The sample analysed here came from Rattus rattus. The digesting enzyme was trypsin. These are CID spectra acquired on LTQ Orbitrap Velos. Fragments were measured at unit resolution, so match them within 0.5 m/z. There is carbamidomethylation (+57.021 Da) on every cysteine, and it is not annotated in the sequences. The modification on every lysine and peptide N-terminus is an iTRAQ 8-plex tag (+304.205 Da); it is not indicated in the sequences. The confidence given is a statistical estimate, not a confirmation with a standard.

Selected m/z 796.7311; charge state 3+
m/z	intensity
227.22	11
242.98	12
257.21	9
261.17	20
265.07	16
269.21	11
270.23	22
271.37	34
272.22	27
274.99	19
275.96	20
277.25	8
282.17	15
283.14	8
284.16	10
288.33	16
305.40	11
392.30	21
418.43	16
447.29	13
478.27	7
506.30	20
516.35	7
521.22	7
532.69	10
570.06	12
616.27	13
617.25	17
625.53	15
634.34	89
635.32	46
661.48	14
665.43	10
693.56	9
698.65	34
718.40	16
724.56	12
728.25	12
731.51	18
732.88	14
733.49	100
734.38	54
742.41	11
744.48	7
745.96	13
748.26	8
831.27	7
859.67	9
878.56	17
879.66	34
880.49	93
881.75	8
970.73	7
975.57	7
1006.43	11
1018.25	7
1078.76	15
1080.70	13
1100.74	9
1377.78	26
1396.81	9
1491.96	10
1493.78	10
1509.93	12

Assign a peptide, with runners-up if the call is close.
{"ILEAFAEDDSLFVQNCGR": 0.99}

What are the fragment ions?
y6 = 733.49 | y7 = 880.49 | y5 = 634.34 | y6 13C = 734.38 | y5 13C = 635.32 | b10++ = 698.65 | b10-H2O = 1377.78 | y3 = 392.30 | y4 = 506.30 | b4 = 731.51 | b5 = 878.56 | y5-NH3 = 617.25 | b1 = 418.43 | b7 = 1078.76 | y9 = 1080.70 | y5-H2O = 616.27 | b11-H2O++ = 745.96 | y8-H2O = 975.57

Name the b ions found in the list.
b1, b4, b5, b7 and b10.